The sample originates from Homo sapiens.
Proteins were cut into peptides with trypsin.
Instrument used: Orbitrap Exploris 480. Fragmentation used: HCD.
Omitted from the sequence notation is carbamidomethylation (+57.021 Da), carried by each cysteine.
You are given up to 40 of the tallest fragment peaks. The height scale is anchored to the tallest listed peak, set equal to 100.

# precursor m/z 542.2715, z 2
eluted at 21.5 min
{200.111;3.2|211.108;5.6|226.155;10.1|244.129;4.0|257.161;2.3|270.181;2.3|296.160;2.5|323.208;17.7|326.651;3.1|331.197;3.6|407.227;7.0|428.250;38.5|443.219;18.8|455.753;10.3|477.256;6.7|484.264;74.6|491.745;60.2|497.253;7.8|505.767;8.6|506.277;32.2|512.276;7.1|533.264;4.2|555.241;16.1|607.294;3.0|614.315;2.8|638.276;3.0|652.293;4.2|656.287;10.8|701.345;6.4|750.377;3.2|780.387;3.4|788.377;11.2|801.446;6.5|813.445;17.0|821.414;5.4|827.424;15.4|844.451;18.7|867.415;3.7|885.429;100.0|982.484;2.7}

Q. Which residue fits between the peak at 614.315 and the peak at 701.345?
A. The gap amounts to 87.030; the matching residue is serine (S) at residue mass 87.032.

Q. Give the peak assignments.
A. 885.429 -> y9+, 491.745 -> y10++, 428.250 -> y4+, 443.219 -> y9++, 323.208 -> PPK internal, 555.241 -> PPSSGE internal, 788.377 -> y8+, 656.287 -> b7+, 226.155 -> PK internal, 701.345 -> y7+, 533.264 -> parent-H2O++, 867.415 -> y9-H2O+, 331.197 -> y3+, 638.276 -> b7-H2O+, 614.315 -> y6+, 982.484 -> y10+, 296.160 -> b3+

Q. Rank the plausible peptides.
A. TPPSSGEPPKS
Confidence: 99%

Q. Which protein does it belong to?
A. Microtubule-associated protein tau (MAPT, P10636), residues 498 to 508.

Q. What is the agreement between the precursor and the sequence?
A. The mass error is +3.7 ppm, as the calculated m/z is 542.2695.